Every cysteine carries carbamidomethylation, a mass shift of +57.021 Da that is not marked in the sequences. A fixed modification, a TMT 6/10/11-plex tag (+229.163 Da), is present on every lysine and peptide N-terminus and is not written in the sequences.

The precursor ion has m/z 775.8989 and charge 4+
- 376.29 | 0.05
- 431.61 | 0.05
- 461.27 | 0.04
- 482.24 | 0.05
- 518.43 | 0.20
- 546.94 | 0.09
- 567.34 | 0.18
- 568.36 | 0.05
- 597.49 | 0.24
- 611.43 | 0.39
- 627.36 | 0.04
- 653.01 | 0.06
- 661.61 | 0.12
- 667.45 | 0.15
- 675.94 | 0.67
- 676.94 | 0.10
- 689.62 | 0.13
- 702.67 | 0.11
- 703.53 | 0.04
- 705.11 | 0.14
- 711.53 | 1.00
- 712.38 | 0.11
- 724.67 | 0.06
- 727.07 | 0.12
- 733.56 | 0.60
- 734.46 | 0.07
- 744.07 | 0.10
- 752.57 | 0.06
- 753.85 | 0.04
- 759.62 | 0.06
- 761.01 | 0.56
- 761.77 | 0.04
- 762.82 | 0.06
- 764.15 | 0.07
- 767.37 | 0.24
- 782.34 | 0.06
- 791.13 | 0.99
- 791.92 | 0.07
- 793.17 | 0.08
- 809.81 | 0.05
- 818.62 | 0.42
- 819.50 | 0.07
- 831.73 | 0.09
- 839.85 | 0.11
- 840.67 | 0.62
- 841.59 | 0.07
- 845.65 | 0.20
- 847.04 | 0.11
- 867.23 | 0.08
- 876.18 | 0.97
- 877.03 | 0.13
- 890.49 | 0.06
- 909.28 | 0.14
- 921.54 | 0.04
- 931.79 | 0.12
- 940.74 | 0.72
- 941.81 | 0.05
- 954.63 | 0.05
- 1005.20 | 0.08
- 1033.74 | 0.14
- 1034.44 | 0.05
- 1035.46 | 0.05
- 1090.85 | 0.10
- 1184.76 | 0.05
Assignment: HAEPEQNWEAVDGSQTETEKK
Confidence: very strong
PTMs: only the fixed ones | Molecular formula: C125[13C]12H213N32[15N]3O46 | Calculated mass: 3099.5718 Da | Mass error: -1.7 ppm | Explained intensity: 78% | Cleavages seen: 14 of 20 | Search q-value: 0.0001 | Observed mass: 3099.566 Da
Fragment ions:
m/z 376.29: y1
m/z 461.27: b6^2
m/z 518.43: b7^2
m/z 546.94: y5^2
m/z 567.34: b3
m/z 568.36: b3 iso1
m/z 597.49: y6^2
m/z 611.43: b8^2
m/z 661.61: y7^2
m/z 675.94: b9^2
m/z 689.62: y14^3
m/z 705.11: y8^2
m/z 711.53: b10^2
m/z 733.56: y2
m/z 734.46: y2 iso1
m/z 761.01: b11^2
m/z 791.13: y10^2
m/z 818.62: b12^2
m/z 840.67: y11^2
m/z 845.65: y18^3 or y3-17
m/z 847.04: b13^2
m/z 876.18: y12^2
m/z 890.49: b14^2
m/z 909.28: b20^3
m/z 921.54: b6
m/z 940.74: y13^2
m/z 954.63: b15^2
m/z 1005.20: b16^2
m/z 1033.74: y14^2
m/z 1035.46: b7
m/z 1090.85: y15^2
m/z 1184.76: b19^2

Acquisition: The sample analysed here came from Homo sapiens. The proteins were cleaved with trypsin. MS2 spectra: CID, acquired on Orbitrap Fusion Lumos. Fragments were measured at unit resolution, so match them within 0.5 m/z.